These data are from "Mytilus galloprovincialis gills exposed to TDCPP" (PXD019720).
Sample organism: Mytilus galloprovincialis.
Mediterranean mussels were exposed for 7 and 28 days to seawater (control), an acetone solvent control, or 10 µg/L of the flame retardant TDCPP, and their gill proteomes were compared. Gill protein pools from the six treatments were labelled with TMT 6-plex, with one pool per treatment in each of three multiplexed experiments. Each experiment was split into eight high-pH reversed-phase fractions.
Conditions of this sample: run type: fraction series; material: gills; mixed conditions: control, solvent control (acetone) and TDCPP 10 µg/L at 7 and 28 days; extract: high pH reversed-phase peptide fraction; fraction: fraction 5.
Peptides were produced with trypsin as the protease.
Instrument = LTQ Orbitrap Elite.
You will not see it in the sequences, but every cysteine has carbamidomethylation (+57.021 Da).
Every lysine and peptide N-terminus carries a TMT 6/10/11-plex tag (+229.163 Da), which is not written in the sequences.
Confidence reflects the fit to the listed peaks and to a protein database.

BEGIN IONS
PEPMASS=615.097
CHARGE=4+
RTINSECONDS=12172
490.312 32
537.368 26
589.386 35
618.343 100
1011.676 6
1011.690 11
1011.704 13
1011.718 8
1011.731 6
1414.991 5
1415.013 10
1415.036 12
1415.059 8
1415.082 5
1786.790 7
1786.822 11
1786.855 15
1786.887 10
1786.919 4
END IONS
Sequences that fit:
1) SFPGPPDVSESEIALLVNK - 60%
Neutral mass: 2456.359 Da
Explained peaks: 490.312 is y(2), 589.386 is y(3), 618.343 is b(4)